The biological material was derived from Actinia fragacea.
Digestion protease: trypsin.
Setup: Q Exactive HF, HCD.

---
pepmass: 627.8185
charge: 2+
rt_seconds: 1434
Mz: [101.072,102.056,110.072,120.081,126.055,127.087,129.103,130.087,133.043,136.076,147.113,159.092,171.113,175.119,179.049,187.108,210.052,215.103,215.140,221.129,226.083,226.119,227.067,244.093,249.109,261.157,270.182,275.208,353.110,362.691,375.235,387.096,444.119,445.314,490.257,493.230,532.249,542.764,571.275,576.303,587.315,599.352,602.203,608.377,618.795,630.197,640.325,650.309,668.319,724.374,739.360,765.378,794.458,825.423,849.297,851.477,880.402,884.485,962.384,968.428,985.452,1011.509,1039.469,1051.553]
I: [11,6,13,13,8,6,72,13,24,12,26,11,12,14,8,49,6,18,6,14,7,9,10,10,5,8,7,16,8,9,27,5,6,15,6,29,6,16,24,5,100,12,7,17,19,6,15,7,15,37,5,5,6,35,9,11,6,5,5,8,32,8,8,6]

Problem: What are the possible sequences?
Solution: LGVC[Carbamidomethyl]THPDLSR [99%]

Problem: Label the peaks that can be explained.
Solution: 587.315: y5; 724.374: y6; 825.423: y7; 985.452: y8; 493.230: y8^2+; 375.235: y3; 571.275: y10^2+; 133.043: Imm-C(cam); 542.764: y9^2+; 640.325: a6; 668.319: b6; 175.119: y1; 110.072: Imm-H; 171.113: b2; 362.691: y6^2+; 968.428: y8-NH3; 270.182: b3; 650.309: b6-H2O; 880.402: b8; 765.378: b7

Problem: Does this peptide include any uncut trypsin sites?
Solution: No, none.

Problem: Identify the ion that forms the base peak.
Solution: The signal at m/z 587.315 is annotated y5: the last 5 residues (PDLSR), charge 1+.

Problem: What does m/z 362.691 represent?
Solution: The peak at m/z 362.691 is assigned to y6^2+, which represents the last 6 residues (HPDLSR), charge 2+.

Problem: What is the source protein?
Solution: Uncharacterized protein LOC116299663 (LOC116299663, A0A6P8IDF9, Actinia tenebrosa), residues 28 to 38; it is shared, with other genes numbering 1.